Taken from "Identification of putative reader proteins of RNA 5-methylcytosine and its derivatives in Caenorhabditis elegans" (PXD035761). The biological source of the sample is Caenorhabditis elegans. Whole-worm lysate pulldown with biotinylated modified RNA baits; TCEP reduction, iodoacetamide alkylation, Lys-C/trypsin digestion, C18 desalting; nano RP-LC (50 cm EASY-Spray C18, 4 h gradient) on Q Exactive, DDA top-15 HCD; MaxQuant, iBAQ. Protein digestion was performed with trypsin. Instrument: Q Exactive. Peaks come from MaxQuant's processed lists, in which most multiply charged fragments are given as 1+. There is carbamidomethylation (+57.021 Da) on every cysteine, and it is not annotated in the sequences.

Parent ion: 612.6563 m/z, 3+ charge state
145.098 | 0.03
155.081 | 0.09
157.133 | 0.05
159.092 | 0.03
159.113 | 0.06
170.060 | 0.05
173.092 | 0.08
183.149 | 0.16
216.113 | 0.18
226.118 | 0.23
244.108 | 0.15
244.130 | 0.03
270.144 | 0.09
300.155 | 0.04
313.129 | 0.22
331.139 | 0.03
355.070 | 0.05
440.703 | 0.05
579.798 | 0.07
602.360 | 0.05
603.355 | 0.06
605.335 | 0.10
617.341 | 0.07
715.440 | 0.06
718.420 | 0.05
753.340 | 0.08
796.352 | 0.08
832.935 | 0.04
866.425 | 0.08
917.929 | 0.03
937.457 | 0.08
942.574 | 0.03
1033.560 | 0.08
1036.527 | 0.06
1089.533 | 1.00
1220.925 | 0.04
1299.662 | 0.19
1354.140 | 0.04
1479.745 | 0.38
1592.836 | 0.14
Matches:
1. ATAIDMSLSDIISTNRK	0.90
Modifications: none; Matched intensity: 30%; Bonds covered: 7 of 16; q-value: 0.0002; From protein: Chromatin target of PRMT1 protein C-terminal domain-containing protein (aly-2, O62183); Protein positions: 4-20; Taxon: Caenorhabditis elegans; Measured neutral mass: 1834.947 Da
Marked peaks: 605.34 is y5; 718.42 is y6; 1033.56 is y9; 617.34 is y11++; 1479.75 is y13; 1592.84 is y14; 173.09 is b2; 244.13 is b3; 155.08 is b2-H2O; 226.12 is b3-H2O; 145.10 is a2; 300.16 is AID internal